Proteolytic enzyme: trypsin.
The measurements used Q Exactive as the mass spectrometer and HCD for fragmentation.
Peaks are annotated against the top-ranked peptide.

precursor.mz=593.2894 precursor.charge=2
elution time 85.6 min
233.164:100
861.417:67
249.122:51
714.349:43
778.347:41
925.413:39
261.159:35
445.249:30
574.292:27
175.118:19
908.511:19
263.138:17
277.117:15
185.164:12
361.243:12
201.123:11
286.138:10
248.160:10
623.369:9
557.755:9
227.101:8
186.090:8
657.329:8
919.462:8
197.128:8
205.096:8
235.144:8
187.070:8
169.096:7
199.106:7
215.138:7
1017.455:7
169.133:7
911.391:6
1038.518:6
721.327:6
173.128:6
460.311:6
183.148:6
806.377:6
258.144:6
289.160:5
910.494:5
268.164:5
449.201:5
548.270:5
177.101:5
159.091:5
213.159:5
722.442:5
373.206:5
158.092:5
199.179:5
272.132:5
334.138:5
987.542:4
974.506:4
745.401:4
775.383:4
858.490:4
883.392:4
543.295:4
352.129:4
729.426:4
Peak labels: y1 +R = 175.118; y2 +N = 289.160; y4 +GV = 445.249; y5 +E = 574.292; y6 +M(+15.99) = 721.327; y7 +G = 778.347; y8 +F = 925.413; b2 +FL = 261.159; y1-NH3 = 158.092; y2-NH3 = 272.132; y6-CH4SO = 657.329; y7-CH4SO = 714.349; y8-CH4SO = 861.417; y9-CH4SO = 974.506; a2 = 233.164; internal-EGV = 286.138; internal-FGM(+15.99) = 352.129
Peptide: FLFGM(+15.99)EGVNR - 0.99
Formula: C53H80N14O15S
Precursor mass error: -0.5 ppm
Intensity explained: 54%
Bond coverage: 7 of 9
Measured neutral mass: 1184.564 Da
Order not fixed by the main ion series: F1-L2, G7-V8